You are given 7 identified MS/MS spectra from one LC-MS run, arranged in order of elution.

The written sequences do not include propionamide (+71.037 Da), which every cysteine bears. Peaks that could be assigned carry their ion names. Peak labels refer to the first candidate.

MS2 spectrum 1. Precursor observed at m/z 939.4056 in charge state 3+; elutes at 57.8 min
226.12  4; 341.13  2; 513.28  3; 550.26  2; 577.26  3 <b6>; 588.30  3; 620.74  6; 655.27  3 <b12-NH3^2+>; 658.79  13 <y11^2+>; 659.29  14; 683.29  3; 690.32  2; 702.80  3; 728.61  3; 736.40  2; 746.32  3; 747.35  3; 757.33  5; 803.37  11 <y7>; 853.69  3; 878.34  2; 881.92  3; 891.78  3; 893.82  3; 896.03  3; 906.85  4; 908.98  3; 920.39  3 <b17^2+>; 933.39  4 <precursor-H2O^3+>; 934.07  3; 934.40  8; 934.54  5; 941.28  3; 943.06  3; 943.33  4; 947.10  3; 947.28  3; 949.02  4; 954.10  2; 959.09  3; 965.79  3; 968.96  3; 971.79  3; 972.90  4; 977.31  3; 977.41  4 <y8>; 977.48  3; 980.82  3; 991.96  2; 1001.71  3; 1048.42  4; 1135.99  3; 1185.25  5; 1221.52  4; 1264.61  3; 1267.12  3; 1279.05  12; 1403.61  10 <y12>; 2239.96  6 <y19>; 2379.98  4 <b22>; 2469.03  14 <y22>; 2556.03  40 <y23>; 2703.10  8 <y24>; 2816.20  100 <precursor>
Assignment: IFSGGDQSFSHYSSPQNCGPPDDFR - probable, 90%
Monoisotopic mass: 2815.1933 Da | Share of listed intensity explained: 55% | Observed mass: 2815.195 Da

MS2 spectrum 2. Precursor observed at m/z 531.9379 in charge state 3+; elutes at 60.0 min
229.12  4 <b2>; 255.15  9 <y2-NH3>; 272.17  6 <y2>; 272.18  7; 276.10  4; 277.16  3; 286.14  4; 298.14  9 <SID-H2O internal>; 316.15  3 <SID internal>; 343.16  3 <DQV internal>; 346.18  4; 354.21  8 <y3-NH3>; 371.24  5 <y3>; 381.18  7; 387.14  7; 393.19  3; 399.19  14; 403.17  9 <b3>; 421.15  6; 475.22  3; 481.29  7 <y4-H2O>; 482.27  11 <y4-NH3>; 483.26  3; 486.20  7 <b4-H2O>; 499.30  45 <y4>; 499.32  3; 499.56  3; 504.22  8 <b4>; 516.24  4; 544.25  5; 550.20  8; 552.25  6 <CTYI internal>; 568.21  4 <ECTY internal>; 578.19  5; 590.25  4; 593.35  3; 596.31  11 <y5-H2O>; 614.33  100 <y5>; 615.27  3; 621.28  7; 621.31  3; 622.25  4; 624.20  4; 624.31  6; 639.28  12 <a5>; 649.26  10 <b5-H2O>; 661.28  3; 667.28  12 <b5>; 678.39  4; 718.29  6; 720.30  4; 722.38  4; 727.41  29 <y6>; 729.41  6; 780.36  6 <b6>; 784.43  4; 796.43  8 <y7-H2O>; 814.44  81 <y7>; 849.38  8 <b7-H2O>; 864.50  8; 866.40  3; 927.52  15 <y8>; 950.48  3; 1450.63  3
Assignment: VECTYISIDQVPR - secure, 99%
Monoisotopic mass: 1592.7868 Da | Share of listed intensity explained: 71% | Observed mass: 1592.792 Da

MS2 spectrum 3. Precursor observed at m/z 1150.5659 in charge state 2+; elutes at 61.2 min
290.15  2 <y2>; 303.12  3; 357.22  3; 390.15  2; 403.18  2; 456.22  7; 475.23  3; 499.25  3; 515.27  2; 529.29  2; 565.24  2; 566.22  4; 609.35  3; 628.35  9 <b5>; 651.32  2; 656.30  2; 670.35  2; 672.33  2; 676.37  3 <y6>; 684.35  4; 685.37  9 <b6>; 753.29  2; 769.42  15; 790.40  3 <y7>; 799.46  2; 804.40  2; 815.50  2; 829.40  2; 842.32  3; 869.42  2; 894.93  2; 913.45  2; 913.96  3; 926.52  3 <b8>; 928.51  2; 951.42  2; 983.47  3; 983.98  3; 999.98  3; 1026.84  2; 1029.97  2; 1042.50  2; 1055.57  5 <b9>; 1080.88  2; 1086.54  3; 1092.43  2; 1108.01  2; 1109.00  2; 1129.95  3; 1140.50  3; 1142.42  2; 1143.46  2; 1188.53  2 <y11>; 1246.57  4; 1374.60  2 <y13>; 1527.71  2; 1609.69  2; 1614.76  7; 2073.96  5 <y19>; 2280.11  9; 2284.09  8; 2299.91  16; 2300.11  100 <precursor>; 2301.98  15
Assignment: ILCQVGLQEGPDGENSSLVDR - probable, 90%
Monoisotopic mass: 2299.1114 Da | Share of listed intensity explained: 44% | Observed mass: 2299.117 Da

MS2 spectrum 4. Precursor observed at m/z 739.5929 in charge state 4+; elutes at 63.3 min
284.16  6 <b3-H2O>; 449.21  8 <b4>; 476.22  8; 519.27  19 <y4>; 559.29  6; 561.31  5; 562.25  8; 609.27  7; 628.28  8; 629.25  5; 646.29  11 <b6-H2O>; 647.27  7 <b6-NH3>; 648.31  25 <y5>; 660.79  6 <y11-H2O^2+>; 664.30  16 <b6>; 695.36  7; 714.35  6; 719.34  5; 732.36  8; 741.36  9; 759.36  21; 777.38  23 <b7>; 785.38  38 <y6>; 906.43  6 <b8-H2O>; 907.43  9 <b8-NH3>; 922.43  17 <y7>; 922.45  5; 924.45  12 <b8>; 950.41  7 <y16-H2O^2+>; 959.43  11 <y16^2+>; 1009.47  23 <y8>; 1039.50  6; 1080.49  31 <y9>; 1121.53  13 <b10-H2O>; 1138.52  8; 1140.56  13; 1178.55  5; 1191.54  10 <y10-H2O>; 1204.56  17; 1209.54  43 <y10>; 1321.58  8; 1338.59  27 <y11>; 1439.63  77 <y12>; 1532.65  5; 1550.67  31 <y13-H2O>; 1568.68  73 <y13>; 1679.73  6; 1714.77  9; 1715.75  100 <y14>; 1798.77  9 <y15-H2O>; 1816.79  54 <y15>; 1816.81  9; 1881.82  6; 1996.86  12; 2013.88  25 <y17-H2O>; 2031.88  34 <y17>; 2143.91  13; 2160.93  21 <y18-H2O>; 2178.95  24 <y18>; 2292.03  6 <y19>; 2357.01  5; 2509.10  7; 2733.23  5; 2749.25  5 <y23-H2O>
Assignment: STLM[Oxidation]NTLFNTTFETEEASHHEACVR - secure, 99%
Monoisotopic mass: 2954.3175 Da | Share of listed intensity explained: 77% | Observed mass: 2954.342 Da

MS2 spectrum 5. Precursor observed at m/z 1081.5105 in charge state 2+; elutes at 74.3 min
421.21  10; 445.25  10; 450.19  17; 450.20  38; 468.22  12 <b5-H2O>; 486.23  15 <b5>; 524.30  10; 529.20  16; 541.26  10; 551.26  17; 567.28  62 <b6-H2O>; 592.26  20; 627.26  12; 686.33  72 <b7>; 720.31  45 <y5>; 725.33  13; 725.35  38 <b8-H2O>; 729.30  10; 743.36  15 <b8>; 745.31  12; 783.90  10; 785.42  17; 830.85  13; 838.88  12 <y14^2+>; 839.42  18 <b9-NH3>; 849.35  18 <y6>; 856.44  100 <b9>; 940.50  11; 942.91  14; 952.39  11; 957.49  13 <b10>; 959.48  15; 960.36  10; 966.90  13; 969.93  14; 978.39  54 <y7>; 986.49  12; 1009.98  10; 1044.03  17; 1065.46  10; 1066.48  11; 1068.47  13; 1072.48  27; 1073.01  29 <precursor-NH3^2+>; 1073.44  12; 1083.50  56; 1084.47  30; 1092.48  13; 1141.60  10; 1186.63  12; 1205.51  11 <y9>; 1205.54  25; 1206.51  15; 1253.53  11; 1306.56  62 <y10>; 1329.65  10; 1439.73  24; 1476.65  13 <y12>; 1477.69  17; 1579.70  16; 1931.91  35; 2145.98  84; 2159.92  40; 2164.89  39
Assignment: [Gln->pyro-Glu]-QLSSSVTGLTNIEEENCQR - probable, 90%
Monoisotopic mass: 2160.9957 Da | Share of listed intensity explained: 41% | Observed mass: 2161.006 Da

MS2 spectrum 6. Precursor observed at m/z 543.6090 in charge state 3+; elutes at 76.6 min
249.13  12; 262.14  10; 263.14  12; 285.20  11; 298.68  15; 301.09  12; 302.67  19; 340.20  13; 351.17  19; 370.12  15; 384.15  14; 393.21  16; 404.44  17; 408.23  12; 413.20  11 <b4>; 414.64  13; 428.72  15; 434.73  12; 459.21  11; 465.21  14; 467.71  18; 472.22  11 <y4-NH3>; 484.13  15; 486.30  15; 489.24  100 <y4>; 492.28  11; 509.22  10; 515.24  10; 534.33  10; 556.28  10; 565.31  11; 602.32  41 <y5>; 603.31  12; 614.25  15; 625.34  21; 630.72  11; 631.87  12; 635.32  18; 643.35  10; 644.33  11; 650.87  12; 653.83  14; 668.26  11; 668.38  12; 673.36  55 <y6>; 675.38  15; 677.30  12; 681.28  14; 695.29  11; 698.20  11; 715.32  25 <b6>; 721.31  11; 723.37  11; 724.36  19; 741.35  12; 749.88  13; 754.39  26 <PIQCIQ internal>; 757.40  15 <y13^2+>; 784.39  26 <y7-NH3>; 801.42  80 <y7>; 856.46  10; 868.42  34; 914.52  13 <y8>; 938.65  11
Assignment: DSPIQCIQAIAENR - secure, 99%
Monoisotopic mass: 1627.7988 Da | Share of listed intensity explained: 36% | Observed mass: 1627.805 Da

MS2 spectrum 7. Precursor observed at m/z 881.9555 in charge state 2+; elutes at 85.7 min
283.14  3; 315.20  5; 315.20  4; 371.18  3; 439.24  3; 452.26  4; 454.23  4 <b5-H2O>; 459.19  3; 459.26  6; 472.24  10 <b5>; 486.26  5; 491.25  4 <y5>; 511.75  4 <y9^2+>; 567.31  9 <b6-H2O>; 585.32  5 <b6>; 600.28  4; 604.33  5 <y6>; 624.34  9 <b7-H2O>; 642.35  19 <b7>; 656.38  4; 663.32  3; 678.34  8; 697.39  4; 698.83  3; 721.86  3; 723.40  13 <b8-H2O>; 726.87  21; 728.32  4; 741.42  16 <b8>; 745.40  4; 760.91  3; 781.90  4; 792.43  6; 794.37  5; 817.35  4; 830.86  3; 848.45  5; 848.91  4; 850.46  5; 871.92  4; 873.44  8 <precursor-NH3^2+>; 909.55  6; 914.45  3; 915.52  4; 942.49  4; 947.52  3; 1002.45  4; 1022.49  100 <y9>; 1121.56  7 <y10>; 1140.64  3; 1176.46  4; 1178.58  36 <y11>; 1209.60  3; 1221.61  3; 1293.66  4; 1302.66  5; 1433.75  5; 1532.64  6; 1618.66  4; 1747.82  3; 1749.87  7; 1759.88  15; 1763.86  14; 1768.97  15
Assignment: AAVETLGVPCFLGGMAR - probable, 90%
Monoisotopic mass: 1761.8906 Da | Share of listed intensity explained: 49% | Observed mass: 1761.896 Da

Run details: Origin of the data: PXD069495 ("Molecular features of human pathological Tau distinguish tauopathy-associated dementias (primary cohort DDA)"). This one is from Homo sapiens. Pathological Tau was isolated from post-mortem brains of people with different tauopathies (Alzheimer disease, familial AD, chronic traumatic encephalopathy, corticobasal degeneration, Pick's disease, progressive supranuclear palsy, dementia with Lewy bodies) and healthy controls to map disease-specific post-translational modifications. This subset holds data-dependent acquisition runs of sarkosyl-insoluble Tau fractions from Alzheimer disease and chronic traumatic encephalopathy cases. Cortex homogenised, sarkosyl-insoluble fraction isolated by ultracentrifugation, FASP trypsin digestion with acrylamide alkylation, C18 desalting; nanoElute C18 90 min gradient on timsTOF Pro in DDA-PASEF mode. The enzyme used for digestion was trypsin. These spectra were measured on timsTOF Pro.